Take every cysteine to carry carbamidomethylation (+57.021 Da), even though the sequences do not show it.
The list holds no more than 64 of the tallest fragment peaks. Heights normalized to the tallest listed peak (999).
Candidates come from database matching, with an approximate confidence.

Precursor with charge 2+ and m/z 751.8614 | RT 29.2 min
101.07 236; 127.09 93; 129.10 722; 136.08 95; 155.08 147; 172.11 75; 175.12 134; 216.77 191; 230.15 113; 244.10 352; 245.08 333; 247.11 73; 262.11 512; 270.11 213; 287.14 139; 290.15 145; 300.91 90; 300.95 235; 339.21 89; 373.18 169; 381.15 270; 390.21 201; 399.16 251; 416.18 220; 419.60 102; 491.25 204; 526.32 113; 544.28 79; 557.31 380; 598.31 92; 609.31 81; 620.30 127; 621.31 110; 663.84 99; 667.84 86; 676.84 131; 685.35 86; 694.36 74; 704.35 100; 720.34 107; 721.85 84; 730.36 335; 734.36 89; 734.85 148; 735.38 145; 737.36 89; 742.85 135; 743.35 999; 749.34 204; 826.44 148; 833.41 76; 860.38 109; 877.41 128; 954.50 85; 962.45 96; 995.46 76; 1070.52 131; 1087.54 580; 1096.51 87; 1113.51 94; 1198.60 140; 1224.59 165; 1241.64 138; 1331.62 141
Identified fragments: y2 +QD at 262.11, y3 +K at 390.21, y4 +T at 491.25, y5 +E at 620.30, y6 +E at 749.34, y7 +Q at 877.41, y9 +PI at 1087.54, y9²⁺ at 544.28, y11 +DE at 1331.62, b1 +[+43.0058]-K at 172.11, b2 +D at 287.14, b3 +E at 416.18, b10²⁺ at 621.31, b11²⁺ +Q at 685.35, y2-H2O at 244.10, y2-NH3 at 245.08, y3-NH3 at 373.18, y7-NH3 at 860.38, y9-NH3 at 1070.52, b2-NH3 at 270.11, b3-NH3 at 399.16, b6-NH3 at 737.36, b8-NH3 at 995.46, b10-NH3 at 1224.59, b11-NH3²⁺ at 676.84, parent-NH3²⁺ at 743.35, TK internal at 230.15, PIQ internal at 339.21, imm(Q) at 101.07
Sequence: [+43.0058]-KDEPIQEETKQD (90%)
Mods: carbamylation on the N-terminus
Error: +12.4 ppm
Matched intensity: 54%
Source protein: DNA-directed RNA polymerase subunit beta (rpoB, A0A1D2JV75)
Location: 1175-1186
Species: Brochothrix thermosphacta

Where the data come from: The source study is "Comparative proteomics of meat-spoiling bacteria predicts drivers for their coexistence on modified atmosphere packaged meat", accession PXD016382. Experimental condition: material: bacterial cells; medium: meat simulation medium; time: exponential growth phase. Enzyme used for proteolysis: trypsin. MS2 spectra: HCD, acquired on Q Exactive HF-X.